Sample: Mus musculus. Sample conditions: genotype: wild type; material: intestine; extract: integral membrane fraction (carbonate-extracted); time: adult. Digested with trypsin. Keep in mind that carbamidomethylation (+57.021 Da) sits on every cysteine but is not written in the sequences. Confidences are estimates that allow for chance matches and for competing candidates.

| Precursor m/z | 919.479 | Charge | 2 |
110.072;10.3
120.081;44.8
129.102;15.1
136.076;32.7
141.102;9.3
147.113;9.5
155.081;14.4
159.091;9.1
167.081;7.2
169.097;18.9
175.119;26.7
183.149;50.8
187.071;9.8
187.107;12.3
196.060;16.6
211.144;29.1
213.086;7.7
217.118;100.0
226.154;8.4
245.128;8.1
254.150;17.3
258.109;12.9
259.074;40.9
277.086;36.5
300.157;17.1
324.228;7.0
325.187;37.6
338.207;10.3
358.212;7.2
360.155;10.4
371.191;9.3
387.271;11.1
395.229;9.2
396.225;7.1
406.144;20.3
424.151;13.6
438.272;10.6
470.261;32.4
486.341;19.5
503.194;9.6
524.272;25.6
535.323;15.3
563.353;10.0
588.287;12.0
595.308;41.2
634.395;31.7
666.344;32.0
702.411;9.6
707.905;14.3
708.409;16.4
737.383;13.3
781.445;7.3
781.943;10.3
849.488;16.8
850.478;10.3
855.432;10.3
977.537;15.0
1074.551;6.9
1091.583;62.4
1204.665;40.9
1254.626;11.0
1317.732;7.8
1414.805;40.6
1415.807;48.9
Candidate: EM[Oxidation]FPIINQFTDVLVR
Conf.: 0.99
Other candidates: none
Monoisotopic mass: 1836.9444 Da
Matched intensity: 43%
Backbone bonds with an ion: 10 of 14
From protein: Cytochrome P450 3A13 (Cyp3a13, Q64464)
Position in protein: 144-158
Taxon: Mus musculus
Observed mass: 1836.943 Da
Residues the ladder does not order: E1-M2, P4-I5, T10-D11, L13-V14
Explained peaks: imm. F = 120.081, y1 = 175.119, b2-CH4SO = 213.086, b2-H2O = 259.074, b2 = 277.086, internal-PII = 324.228, internal-FPI = 358.212, b3-CH4SO = 360.155, y3 = 387.271, b3-H2O = 406.144, b3 = 424.151, internal-PIIN = 438.272, y4 = 486.341, b4-H2O = 503.194, y6 = 702.411, y12++ = 707.905, y12++ isotope = 708.409, y13++ = 781.445, y13++ isotope = 781.943, y7 = 849.488, y8 = 977.537, y9-NH3 = 1074.551, y9 = 1091.583, y10 = 1204.665, y12 = 1414.805, y12 isotope = 1415.807